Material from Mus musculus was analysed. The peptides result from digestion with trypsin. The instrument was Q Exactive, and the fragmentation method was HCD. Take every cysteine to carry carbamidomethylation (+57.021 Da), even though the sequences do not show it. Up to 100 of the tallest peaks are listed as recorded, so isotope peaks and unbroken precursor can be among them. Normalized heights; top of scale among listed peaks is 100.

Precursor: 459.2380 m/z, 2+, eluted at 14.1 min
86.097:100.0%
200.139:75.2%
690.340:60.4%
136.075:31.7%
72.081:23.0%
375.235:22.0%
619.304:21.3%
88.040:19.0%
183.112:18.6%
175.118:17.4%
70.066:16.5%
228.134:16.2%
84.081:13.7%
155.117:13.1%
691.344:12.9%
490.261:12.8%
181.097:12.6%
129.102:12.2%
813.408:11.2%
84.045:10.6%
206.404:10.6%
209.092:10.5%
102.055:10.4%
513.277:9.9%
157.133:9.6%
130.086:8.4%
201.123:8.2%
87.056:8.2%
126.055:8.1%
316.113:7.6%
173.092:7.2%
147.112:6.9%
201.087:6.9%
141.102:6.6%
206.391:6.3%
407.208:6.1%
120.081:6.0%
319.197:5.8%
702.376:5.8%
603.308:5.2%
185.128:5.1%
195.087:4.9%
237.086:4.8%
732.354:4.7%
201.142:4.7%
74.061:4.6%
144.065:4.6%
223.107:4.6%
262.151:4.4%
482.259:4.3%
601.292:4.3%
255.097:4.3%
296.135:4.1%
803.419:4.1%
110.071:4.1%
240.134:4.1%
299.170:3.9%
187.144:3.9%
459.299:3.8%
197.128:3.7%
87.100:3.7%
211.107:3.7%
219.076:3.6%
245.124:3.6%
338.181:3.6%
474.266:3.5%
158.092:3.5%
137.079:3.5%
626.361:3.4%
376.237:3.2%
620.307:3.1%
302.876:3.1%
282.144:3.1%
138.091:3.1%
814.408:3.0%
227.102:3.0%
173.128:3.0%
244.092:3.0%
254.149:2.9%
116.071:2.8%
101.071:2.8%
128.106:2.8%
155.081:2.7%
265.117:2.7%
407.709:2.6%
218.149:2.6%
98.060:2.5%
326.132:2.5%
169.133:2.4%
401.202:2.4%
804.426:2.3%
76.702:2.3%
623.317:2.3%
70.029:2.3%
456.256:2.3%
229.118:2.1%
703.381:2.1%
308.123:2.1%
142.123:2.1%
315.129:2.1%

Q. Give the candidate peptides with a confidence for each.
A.
* NLAEN[+0.9840]ISR, probability 99%

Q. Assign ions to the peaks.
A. 84.05 immonium E-H2O, 86.10 immonium L/I, 87.06 a1, 87.10 immonium L/I+i, 102.06 immonium E, 157.13 int. LA-CO, 158.09 y1-NH3, 173.09 int. AE-CO, 173.13 int. IS-CO, 175.12 y1, 183.11 int. IS-H2O, 185.13 int. LA, 200.14 a2, 201.09 int. AE, 201.12 int. IS, 201.14 a2+i, 211.11 b2-NH3, 228.13 b2, 229.12 int. N[+0.9840]I, 245.12 y2-NH3, 262.15 y2, 282.14 b3-NH3, 299.17 b3, 316.11 int. AEN[+0.9840], 375.24 y3, 376.24 y3+i, 490.26 y4, 601.29 y5-H2O, 619.30 y5, 620.31 y5+i, 690.34 y6, 691.34 y6+i, 803.42 y7, 804.43 y7+i

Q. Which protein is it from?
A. Glycogen phosphorylase, muscle form (Pygm, Q9WUB3), residues 271 to 278 (not unique: other genes encoding it, 3).

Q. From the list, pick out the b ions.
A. b2 and b3.

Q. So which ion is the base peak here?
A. m/z 86.097 is labelled immonium L/I, which refers to the immonium ion of leucine or isoleucine.

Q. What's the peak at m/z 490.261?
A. m/z 490.261 is y4: the last 4 residues (NISR), charge 1+.